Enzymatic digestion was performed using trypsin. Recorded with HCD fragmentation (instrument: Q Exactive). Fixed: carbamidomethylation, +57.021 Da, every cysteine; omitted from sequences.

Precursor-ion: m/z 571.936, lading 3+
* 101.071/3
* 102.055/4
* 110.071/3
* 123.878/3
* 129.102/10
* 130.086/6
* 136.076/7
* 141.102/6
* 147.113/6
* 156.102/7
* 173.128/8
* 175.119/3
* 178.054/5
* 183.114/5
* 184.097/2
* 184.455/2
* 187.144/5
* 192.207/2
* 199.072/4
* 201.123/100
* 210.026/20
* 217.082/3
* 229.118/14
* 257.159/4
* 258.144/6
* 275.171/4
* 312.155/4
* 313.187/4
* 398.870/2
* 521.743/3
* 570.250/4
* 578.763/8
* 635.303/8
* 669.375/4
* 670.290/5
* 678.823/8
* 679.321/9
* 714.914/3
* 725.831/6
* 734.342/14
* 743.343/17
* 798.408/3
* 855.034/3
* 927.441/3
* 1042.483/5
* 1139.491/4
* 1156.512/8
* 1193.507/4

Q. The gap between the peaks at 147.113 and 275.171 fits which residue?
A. Delta = 128.058; match: glutamine (Q) (residue mass 128.059).

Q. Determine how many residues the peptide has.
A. 14 residues in total.

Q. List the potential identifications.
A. DIESLNDEEKEHQK
Reliability: 99%
Alternatives: n/a

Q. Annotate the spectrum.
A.
a2: 201.123
y12++: 743.343
b2: 229.118
y12-H2O++: 734.342
y1-H2O: 129.102
y11++ iso1: 679.321
y10++: 635.303
y9++: 578.763
y9: 1156.512
y11++: 678.823
y1: 147.113
y2-NH3: 258.144
y1-NH3: 130.086
y8: 1042.483
y5: 669.375
y9-NH3: 1139.491
y2-H2O: 257.159
imm(E): 102.055
int. ES-H2O: 199.072
y9-NH3++: 570.250
y2: 275.171
y7: 927.441
imm(Q): 101.071
imm(H): 110.071
y8++: 521.743
y6: 798.408
int. ES: 217.082

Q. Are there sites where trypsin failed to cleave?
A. Yes, 1: after K10.

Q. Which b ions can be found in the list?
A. b2.